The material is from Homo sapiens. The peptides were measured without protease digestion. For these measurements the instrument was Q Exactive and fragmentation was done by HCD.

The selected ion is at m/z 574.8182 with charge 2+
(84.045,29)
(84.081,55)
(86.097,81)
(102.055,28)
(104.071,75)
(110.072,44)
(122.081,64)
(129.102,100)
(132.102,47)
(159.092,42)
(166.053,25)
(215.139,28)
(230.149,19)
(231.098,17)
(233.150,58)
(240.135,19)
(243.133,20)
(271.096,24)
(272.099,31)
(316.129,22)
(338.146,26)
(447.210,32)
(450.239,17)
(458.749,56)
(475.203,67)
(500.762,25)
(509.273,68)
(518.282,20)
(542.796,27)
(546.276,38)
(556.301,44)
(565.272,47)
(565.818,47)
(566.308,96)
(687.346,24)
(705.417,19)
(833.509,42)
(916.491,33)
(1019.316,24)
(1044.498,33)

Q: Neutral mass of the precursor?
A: 1147.622 Da, where the mass equals 2 times (m/z − 1.00728).

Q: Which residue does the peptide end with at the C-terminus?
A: Leucine or isoleucine (L/I)

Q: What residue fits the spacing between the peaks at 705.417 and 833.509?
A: The gap comes to 128.092. The residue that fits is lysine (K), residue mass 128.095.

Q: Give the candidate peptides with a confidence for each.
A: WEKKDTKTL [very strong, 99%]

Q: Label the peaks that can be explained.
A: {"566.308": "precursor-17^2+", "86.097": "imm L/I", "509.273": "b8^2+", "233.150": "y2", "458.749": "b7^2+", "84.081": "imm K-17", "565.818": "precursor-18^2+", "132.102": "y1", "833.509": "y7", "159.092": "imm W", "916.491": "b7", "84.045": "imm E-18", "102.055": "imm E", "215.139": "y2-18", "500.762": "b8-17^2+", "687.346": "b5", "316.129": "b2", "705.417": "y6", "230.149": "internal TK", "450.239": "b7-17^2+"}

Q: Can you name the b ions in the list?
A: b2, b5, b7 and b8.

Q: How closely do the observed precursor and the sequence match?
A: From the calculated m/z, 574.8191, an error of -1.6 ppm follows.